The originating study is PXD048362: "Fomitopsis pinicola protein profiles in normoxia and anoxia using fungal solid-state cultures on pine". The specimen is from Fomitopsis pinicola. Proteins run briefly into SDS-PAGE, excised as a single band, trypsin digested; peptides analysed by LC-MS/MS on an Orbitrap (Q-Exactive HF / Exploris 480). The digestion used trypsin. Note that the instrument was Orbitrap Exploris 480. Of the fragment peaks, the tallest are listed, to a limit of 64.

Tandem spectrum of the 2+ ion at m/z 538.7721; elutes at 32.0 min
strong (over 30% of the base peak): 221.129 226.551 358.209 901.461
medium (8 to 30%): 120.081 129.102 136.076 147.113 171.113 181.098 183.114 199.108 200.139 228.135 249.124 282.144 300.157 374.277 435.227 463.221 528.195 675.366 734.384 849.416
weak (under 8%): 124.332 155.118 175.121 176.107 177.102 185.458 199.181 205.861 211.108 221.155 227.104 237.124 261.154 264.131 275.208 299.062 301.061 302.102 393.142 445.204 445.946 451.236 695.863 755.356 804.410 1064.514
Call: NLDYNVPGGK (99%)
Molecular formula: C47H73N13O16
Calculated mass: 1075.5298 Da
Precursor error: -0.2 ppm
Matched intensity: 29%
Cleavages seen: 5 of 9
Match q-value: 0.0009
Stretches of unproven order: N1-L2, Y4-V6
Ion assignments:
147.11 → y1
261.15 → y3
358.21 → y4
734.38 → y7
849.42 → y8
228.14 → b2
129.10 → y1-18
211.11 → b2-17
200.14 → a2
393.14 → int DYN
136.08 → Y immonium
Probably mixed in: TFPTTYPEGEDVKK [z=3] - b2 249.12, y2 275.21, y3 374.28, y6 675.37, y7 804.41, y8 901.46